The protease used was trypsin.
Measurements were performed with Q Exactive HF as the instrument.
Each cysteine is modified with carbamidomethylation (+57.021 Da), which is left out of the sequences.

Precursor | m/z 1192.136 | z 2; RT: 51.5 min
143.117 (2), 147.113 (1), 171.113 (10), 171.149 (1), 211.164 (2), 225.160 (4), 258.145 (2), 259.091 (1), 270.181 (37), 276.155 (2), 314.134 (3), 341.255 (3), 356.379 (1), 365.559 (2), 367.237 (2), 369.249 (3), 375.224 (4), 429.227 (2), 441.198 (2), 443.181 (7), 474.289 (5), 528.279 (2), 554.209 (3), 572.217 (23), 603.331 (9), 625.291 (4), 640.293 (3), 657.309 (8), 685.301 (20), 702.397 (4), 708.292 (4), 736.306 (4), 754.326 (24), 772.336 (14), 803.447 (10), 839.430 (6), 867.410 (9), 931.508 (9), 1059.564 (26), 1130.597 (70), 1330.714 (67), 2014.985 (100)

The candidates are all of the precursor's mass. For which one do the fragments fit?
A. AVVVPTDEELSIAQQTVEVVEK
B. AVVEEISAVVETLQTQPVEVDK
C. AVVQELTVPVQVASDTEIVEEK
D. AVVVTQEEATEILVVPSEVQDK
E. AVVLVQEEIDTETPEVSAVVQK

A, peptide AVVVPTDEELSIAQQTVEVVEK. Matched b and y ions by option: 15 for A, 3 for B, 4 for C, 5 for D and 3 for E.

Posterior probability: 0.99
Peak annotations: 143.117: a2; 147.113: y1; 171.113: b2; 258.145: y2-H2O; 259.091: internal-EE; 270.181: b3; 276.155: y2; 314.134: internal-PTD; 341.255: a4; 369.249: b4; 375.224: y3; 474.289: y4; 572.217: internal-PTDEE; 603.331: y5; 685.301: internal-PTDEEL; 702.397: y6; 803.447: y7; 931.508: y8; 1059.564: y9; 1130.597: y10; 1330.714: y12; 2014.985: y18